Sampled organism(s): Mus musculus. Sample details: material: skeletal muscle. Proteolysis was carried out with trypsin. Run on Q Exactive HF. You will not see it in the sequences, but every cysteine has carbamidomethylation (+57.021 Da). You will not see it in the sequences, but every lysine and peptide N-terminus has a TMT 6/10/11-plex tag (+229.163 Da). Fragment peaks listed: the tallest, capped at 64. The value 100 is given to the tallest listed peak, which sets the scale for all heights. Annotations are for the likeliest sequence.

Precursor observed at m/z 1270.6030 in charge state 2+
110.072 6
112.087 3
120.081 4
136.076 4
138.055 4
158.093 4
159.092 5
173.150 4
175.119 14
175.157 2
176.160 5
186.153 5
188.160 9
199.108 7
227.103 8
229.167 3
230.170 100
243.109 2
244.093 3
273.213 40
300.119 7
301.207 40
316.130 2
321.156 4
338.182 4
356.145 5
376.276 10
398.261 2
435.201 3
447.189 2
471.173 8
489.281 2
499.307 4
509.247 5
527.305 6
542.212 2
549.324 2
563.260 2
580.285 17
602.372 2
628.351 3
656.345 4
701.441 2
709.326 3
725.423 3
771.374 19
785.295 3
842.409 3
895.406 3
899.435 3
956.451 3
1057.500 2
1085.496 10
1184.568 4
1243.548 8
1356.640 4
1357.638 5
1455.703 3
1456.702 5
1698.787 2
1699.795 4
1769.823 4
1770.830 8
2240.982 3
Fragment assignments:
175.119: y1
338.182: y2
509.247: y4
580.285: y5
709.326: y6
895.406: y7
1243.548: y11
1356.640: y12
1455.703: y13
1698.787: y16
1769.823: y17
301.207: b1
398.261: b2
527.305: b3
656.345: b4
771.374: b5
842.409: b6
899.435: b7
956.451: b8
1085.496: b9
1184.568: b10
158.093: y1-NH3
321.156: y2-NH3
435.201: y3-NH3
563.260: y5-NH3
273.213: a1
499.307: a3
628.351: a4
1057.500: a9
199.108: int(PE-CO)
227.103: int(PE)
243.109: int(AGN)
244.093: int(DAG)
316.130: int(WE)
356.145: int(PEE)
471.173: int(PEED)
542.212: int(PEEDA)
112.087: imm. R-NH3
120.081: imm. F
136.076: imm. Y
159.092: imm. W
230.170: whole tag
1357.638: y12 isotope
1456.702: y13 isotope
Proposed peptide: APEEDAGGEVLGGSFWEAGNYR
ID confidence: confident, 99%
Calculated mass: 2539.1818 Da | Error: +3.8 ppm | Explained intensity: 81% | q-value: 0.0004 | Residues whose order the peaks leave open: G12-F15, G19-N20